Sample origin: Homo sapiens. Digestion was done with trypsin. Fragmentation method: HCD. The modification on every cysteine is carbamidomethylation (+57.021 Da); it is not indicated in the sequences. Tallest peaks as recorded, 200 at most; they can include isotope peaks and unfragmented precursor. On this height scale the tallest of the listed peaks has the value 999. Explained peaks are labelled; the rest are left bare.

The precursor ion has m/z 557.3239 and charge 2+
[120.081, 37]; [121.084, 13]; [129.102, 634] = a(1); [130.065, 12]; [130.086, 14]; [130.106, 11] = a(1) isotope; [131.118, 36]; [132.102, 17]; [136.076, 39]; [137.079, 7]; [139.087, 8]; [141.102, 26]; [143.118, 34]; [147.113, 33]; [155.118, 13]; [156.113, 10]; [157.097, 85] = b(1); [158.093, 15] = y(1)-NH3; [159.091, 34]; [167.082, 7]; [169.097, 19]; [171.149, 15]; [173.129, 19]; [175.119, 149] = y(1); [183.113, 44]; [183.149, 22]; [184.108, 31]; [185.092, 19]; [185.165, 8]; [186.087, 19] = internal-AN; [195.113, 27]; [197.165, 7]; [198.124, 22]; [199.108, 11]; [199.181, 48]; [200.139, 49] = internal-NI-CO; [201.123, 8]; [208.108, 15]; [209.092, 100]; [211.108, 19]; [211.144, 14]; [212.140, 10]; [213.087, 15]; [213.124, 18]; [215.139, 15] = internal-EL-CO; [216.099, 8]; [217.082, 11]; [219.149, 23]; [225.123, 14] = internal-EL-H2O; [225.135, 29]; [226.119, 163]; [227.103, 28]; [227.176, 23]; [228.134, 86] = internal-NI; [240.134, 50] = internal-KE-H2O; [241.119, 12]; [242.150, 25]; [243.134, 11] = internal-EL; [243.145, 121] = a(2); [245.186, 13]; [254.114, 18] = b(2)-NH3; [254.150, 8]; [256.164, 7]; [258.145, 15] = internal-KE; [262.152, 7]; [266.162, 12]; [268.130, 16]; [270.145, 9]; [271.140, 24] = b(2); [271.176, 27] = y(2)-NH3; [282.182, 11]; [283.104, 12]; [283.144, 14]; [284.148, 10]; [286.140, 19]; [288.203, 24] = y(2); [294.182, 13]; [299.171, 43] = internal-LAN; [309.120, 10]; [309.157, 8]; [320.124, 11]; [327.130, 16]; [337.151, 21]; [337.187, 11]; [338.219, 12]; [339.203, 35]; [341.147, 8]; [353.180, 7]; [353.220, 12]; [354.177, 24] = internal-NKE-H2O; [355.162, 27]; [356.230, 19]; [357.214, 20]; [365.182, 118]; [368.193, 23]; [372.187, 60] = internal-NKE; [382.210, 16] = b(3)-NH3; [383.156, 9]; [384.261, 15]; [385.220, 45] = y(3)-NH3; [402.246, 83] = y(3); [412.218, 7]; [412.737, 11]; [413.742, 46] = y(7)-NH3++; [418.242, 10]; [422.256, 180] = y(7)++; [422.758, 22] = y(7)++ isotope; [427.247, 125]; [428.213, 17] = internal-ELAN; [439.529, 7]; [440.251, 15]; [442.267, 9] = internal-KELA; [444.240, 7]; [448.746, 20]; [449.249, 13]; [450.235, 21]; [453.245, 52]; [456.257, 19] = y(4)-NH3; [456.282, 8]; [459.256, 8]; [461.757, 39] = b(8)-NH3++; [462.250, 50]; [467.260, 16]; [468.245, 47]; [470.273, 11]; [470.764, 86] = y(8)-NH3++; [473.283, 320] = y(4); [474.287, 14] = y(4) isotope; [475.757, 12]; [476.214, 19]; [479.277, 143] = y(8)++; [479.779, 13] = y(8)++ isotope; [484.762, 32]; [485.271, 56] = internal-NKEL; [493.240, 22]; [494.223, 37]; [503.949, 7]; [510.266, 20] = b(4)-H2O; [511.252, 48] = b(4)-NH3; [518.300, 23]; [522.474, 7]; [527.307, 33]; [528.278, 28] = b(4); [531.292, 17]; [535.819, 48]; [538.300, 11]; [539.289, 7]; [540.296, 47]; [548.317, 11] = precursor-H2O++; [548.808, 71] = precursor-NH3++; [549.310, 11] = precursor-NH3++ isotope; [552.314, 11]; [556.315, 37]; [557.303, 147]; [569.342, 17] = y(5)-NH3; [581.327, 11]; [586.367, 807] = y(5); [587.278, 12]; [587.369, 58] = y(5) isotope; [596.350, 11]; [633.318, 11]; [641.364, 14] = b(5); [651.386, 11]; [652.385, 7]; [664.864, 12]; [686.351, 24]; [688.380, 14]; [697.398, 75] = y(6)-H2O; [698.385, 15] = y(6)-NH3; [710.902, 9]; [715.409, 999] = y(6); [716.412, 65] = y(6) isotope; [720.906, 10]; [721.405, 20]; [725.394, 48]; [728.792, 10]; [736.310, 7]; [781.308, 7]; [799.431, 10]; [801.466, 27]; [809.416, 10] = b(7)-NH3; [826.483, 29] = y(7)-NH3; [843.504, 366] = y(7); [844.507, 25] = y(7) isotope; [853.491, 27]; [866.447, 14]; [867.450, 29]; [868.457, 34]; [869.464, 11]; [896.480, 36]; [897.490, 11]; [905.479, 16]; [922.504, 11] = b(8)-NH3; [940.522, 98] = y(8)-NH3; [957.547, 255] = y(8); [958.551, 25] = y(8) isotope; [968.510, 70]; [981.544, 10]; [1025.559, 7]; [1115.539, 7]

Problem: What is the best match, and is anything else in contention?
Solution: (carb)-INKELANIR
ID confidence: confident, 99%
Alternatives: none

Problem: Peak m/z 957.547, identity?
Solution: m/z 957.547 is assigned as y(8), that is, the last 8 residues (NKELANIR), charge 1+.